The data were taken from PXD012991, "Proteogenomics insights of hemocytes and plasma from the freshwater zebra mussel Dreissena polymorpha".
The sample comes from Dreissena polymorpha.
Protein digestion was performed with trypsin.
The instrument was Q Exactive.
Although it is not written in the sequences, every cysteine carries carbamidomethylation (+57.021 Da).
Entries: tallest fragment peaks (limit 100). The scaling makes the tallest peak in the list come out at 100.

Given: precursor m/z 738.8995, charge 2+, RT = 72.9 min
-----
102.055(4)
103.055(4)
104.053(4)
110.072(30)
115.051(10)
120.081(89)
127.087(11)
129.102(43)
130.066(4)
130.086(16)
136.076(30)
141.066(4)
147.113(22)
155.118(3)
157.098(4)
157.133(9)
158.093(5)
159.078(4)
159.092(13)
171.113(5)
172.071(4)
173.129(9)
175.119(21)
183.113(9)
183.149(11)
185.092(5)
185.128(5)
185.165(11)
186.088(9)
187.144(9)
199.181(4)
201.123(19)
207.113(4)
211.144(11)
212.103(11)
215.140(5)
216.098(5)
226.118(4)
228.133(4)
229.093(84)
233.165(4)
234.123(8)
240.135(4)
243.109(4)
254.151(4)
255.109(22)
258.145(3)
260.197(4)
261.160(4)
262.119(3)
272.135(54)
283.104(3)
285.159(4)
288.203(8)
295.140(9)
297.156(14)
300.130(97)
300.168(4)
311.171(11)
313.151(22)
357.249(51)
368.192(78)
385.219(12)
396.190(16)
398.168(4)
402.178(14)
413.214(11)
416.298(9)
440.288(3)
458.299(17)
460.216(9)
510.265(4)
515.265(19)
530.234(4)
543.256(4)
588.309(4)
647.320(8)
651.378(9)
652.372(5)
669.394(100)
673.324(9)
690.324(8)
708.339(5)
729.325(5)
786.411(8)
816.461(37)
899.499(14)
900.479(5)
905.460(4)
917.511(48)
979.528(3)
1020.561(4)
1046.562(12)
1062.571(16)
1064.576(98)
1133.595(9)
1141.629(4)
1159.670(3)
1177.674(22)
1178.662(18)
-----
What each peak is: 147.113 y1; 260.197 y2; 357.249 y3; 458.299 y4; 669.394 y6; 816.461 y7; 917.511 y8; 1064.576 y9; 1177.674 y10; 115.051 b2; 229.093 b3; 300.130 b4; 413.214 b5; 905.460 b9; 129.102 y1-H2O; 130.086 y1-NH3; 440.288 y4-H2O; 651.378 y6-H2O; 652.372 y6-NH3; 899.499 y8-H2O; 900.479 y8-NH3; 1046.562 y9-H2O; 283.104 b4-NH3; 396.190 b5-NH3; 543.256 b6-NH3; 272.135 a4; 385.219 a5; 157.133 AI-CO internal; 158.093 NA-CO internal; 172.071 GN internal; 183.149 PI-CO internal; 185.128 AI internal; 186.088 NA internal; 211.144 PI internal; 212.103 PN internal; 216.098 NT internal; 233.165 IF-CO internal; 243.109 GNA internal; 261.160 IF internal; 295.140 PNT-H2O internal; 313.151 PNT internal; 460.216 TFPN internal; 120.081 immonium F
Potential peptides:
- GGNAIFTFPNTPIK (confidence 99%)
Modified residues: none
Calculated mass: 1475.7773 Da
Precursor error: +4.9 ppm
Share of listed intensity explained: 65%
Bond coverage: 12 of 13
Order not shown by the fragments: none